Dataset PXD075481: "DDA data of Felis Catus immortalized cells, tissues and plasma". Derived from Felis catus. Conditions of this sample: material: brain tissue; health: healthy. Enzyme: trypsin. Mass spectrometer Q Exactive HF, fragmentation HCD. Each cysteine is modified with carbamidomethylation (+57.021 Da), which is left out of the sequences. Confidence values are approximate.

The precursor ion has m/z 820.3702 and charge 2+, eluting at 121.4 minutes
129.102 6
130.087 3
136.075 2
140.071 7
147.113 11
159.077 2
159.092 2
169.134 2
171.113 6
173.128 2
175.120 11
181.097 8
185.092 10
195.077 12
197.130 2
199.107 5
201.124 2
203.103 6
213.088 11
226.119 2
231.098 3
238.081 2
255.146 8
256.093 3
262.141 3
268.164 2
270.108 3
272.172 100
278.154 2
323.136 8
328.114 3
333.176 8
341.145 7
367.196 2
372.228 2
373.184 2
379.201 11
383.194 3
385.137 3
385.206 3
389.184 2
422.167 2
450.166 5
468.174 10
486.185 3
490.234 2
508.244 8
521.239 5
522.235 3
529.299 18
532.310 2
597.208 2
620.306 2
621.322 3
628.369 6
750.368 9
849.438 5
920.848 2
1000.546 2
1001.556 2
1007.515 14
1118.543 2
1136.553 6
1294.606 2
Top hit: ETDGTEGTVEIETMK
Chance of being right: 99%
Modified residues: none
Calculated mass: 1638.7294 Da
Mass error: -2.2 ppm
Intensity explained: 28%
Stretches of unproven order: E1-T2, G4-T5, G7-T8
What each peak is: 129.102 is y1-H2O, 130.087 is y1-NH3, 147.113 is y1, 203.103 is a2, 213.088 is b2-H2O, 231.098 is b2, 278.154 is y2, 328.114 is b3-H2O, 379.201 is y3, 385.137 is b4-H2O, 486.185 is b5-H2O, 490.234 is y4-H2O, 508.244 is y4, 621.322 is y5, 750.368 is y6, 849.438 is y7, 1007.515 is y9, 1118.543 is y10-H2O, 1136.553 is y10, 1294.606 is y12